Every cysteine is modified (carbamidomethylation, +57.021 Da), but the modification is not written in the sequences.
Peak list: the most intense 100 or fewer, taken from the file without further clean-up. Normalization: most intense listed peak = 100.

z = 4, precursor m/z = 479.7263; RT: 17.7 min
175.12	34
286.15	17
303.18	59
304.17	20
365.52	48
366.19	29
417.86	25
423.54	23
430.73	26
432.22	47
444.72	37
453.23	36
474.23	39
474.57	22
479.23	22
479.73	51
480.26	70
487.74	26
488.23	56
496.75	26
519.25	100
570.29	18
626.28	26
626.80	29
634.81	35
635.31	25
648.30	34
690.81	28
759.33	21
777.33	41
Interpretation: KRPQEEHSFEESEQR (very strong, 99%)
Formula: C79H122N26O30
Calculated monoisotopic mass: 1914.8820 Da
Precursor error: -3.1 ppm
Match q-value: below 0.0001
From protein: Large ribosomal subunit protein mL40 (Mrpl40, G3HEN4)
Protein positions: 100-114
Observed mass: 1914.876 Da
Residues the ladder does not order: K1-H7
Interpreted peaks: 175.12 -> y1; 286.15 -> y2-17; 303.18 -> y2; 423.54 -> b10^3; 432.22 -> y3; 444.72 -> b7-17^2; 453.23 -> b7^2; 479.73 -> parent^4; 487.74 -> b8-18^2; 488.23 -> b8-17^2; 496.75 -> b8^2; 519.25 -> y4; 570.29 -> b9^2; 626.28 -> b10-17^2; 634.81 -> b10^2; 635.31 -> b10^2+i; 648.30 -> y5; 690.81 -> b11-17^2; 759.33 -> y6-18; 777.33 -> y6

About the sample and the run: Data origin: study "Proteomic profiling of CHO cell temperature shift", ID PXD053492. The sample originates from Cricetulus griseus. Experimental condition: strain: CHO-K1 (monoclonal antibody producing); material: cells; medium: SFM-II; treatment: temperature shift to 31 °C. Protein digestion was performed with trypsin. Instrument: Orbitrap Eclipse, HCD.